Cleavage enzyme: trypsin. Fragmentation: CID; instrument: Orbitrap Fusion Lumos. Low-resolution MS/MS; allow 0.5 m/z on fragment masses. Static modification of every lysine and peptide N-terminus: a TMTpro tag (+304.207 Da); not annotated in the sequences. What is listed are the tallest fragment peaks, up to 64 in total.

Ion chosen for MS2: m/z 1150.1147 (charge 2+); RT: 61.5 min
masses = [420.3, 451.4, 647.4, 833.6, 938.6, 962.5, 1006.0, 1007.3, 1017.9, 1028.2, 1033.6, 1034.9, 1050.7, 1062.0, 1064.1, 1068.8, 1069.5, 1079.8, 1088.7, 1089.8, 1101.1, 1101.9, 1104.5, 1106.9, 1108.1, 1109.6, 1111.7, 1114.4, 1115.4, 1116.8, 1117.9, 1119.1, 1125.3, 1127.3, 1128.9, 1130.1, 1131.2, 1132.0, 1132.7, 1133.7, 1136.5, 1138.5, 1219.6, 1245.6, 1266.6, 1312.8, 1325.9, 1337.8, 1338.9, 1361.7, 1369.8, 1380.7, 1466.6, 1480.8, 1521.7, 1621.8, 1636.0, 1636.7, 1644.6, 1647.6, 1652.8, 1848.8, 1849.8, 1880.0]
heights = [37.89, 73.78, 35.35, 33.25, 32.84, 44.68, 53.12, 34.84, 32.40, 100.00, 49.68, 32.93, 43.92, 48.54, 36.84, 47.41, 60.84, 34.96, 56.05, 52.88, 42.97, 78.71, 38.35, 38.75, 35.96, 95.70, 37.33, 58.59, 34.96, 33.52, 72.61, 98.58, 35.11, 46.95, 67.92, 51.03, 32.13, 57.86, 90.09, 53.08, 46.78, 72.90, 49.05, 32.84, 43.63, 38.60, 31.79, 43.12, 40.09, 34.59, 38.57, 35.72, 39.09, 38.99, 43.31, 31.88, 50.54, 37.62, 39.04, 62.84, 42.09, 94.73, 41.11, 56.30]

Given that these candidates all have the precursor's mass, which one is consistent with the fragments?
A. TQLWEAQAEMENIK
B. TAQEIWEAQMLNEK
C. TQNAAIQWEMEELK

Answer: A
How many b and y ions does each candidate match? 14 for A, 6 for B and 2 for C.

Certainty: 99%
Assignments: 451.4 = y1, 647.4 = b3, 833.6 = b4, 938.6 = y5, 962.5 = b5, 1033.6 = b6, 1138.5 = y7, 1266.6 = y8, 1337.8 = y9, 1338.9 = y9 isotope, 1361.7 = b9, 1466.6 = y10, 1621.8 = b11, 1652.8 = y11, 1848.8 = b13, 1849.8 = b13 isotope